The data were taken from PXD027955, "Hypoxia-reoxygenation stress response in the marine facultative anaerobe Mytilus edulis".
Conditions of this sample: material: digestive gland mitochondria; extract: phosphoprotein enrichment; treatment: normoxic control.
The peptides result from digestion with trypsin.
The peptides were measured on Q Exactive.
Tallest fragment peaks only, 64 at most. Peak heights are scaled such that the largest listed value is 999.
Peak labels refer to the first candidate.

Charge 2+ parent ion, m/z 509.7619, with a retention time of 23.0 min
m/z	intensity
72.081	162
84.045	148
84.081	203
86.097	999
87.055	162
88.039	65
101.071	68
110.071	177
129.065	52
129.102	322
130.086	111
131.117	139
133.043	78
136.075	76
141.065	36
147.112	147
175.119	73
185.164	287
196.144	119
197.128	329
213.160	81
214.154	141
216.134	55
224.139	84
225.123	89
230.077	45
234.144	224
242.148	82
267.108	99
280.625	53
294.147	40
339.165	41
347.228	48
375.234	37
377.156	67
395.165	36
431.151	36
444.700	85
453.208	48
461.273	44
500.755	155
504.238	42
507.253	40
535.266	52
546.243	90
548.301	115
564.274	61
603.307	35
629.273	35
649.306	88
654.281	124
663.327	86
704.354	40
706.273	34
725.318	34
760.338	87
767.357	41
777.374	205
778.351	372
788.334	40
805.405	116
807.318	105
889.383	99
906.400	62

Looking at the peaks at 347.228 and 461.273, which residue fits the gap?
The spacing of 114.045 matches asparagine (N), whose residue mass is 114.043.

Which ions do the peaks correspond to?
Q-NH3 immonium 84.05; K-NH3 immonium 84.08; L/I immonium 86.10; N immonium 87.06; D immonium 88.04; a1 101.07; y1-H2O 129.10; y1-NH3 130.09; y1 147.11; a2 214.15; y2-H2O 216.13; b2-H2O 224.14; b2-NH3 225.12; internal ND 230.08; y2 234.14; b2 242.15; b3-NH3 339.17; y3 347.23; internal NDSN 431.15; b4-H2O 453.21; y4 461.27; precursor-H2O++ 500.76; y5 548.30; b6-H2O 654.28; y6 663.33; y7-NH3 760.34; b7-H2O 767.36; y7 777.37

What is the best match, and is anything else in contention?
QLNDSNLSK (very high)

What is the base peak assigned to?
m/z 86.097 is assigned as L/I immonium, that is, the immonium ion of leucine or isoleucine.

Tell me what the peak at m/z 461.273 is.
At m/z 461.273: y4, corresponding to the last 4 residues (NLSK), charge 1+.

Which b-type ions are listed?
b2.